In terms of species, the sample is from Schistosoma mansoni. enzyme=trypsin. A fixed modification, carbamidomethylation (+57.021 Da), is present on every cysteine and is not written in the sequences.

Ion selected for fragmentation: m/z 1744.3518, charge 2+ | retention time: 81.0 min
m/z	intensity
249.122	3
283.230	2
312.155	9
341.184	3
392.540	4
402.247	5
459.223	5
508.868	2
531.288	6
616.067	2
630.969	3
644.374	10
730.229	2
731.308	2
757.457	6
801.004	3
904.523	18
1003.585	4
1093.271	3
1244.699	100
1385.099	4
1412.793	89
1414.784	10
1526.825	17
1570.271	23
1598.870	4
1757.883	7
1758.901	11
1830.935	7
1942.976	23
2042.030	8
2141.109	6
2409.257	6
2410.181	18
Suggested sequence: EVTFLNDCVGPDVVNACANPAPGSVFLLENLR
Reliability: very likely
Not ruled out: none found
Intensity explained: 81%; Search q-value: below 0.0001; Precursor neutral mass: 3486.689 Da
What each peak is:
249.122	3	TF internal
283.230	2	?
312.155	9	b3-H2O
341.184	3	PGSV internal
392.540	4	?
402.247	5	y3
459.223	5	b4-H2O
508.868	2	?
531.288	6	y4
616.067	2	?
630.969	3	?
644.374	10	y5
730.229	2	?
731.308	2	?
757.457	6	y6
801.004	3	?
904.523	18	y7
1003.585	4	y8
1093.271	3	?
1244.699	100	y11
1385.099	4	?
1412.793	89	y13
1414.784	10	?
1526.825	17	y14
1570.271	23	?
1598.870	4	?
1757.883	7	y16
1758.901	11	y16 isotope
1830.935	7	?
1942.976	23	y18
2042.030	8	y19
2141.109	6	y20
2409.257	6	?
2410.181	18	y23